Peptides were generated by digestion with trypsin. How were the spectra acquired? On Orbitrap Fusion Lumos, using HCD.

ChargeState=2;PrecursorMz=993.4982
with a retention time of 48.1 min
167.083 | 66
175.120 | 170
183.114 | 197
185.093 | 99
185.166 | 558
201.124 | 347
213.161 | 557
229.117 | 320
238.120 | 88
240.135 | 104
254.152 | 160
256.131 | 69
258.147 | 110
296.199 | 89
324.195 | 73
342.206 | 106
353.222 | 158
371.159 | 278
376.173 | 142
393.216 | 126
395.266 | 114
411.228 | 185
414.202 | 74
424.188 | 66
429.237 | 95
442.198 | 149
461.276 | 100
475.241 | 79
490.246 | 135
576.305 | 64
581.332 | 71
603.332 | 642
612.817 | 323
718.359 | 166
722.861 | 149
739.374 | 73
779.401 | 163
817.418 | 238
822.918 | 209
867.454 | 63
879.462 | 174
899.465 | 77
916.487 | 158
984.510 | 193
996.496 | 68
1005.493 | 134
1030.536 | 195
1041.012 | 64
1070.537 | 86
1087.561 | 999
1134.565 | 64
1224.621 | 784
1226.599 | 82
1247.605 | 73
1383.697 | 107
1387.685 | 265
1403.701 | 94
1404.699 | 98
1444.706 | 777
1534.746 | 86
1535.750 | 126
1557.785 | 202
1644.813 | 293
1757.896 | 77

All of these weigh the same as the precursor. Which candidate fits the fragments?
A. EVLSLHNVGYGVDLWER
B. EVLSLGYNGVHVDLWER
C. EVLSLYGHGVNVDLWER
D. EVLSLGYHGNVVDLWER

The answer is EVLSLGYHGNVVDLWER, option D. Tally of matched b and y ions: 17 for A, 20 for B, 22 for C and 25 for D.

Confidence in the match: 90%
Fragment ions: 175.120 y1 | 185.166 internal VL-CO | 201.124 a2 | 213.161 internal VL | 229.117 b2 | 240.135 internal SLG-H2O | 258.147 internal SLG | 324.195 b3-H2O | 342.206 b3 | 411.228 b4-H2O | 429.237 b4 | 490.246 y3 | 576.305 b11-H2O²⁺ | 581.332 b6-H2O | 603.332 y4 | 612.817 y10²⁺ | 718.359 y5 | 722.861 y12²⁺ | 779.401 y13²⁺ | 817.418 y6 | 822.918 y14²⁺ | 879.462 y15²⁺ | 899.465 b8 | 916.487 y7 | 984.510 prec-H2O²⁺ | 1030.536 y8 | 1070.537 b10 | 1087.561 y9 | 1224.621 y10 | 1383.697 b13 | 1387.685 y11 | 1444.706 y12 | 1557.785 y13 | 1644.813 y14 | 1757.896 y15